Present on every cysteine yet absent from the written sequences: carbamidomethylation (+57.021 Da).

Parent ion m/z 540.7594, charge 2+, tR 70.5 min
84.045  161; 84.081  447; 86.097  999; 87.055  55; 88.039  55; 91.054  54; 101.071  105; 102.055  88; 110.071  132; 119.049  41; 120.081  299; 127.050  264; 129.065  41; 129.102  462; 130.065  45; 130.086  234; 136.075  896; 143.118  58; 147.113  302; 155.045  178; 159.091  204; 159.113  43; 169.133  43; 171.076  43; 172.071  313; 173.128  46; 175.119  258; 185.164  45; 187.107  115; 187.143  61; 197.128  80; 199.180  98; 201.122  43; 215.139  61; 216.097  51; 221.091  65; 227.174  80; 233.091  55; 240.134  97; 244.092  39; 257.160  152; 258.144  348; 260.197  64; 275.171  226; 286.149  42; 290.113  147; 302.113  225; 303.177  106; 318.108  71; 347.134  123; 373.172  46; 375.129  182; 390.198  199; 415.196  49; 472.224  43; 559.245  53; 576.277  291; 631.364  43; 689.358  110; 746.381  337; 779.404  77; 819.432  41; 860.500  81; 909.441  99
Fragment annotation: {"imm. Q-17": 84.045, "imm. K-17": 84.081, "imm. L/I": 86.097, "imm. N": 87.055, "imm. D": 88.039, "imm. Q": 101.071, "y1-18": 129.102, "y1-17": 130.086, "imm. Y": 136.075, "y1": 147.113, "b2-17": 155.045, "imm. W": 159.091, "b2": 172.071, "internal DQ-28": 216.097, "internal YG": 221.091, "internal DQ": 244.092, "y2-18": 257.160, "y2-17": 258.144, "y2": 275.171, "internal WD": 302.113, "b3-17": 318.108, "y3-17": 373.172, "b4-17": 375.129, "y3": 390.198, "internal LWD": 415.196, "y4-17": 559.245, "y4": 576.277, "y5": 689.358, "y6": 746.381, "y7": 909.441}
Ranked matches: {"GNYGLWDQK": "confident"}
Modified residues: none | Formula: C49H69N13O15 | Theoretical neutral mass: 1079.5036 Da | Error: +0.6 ppm | Matched intensity: 70% | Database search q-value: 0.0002 | Neutral mass: 1079.504 Da

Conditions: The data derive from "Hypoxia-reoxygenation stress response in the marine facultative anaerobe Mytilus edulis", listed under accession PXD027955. Source species: Mytilus edulis. Proteins were subjected to digestion with trypsin. Instrument | Q Exactive.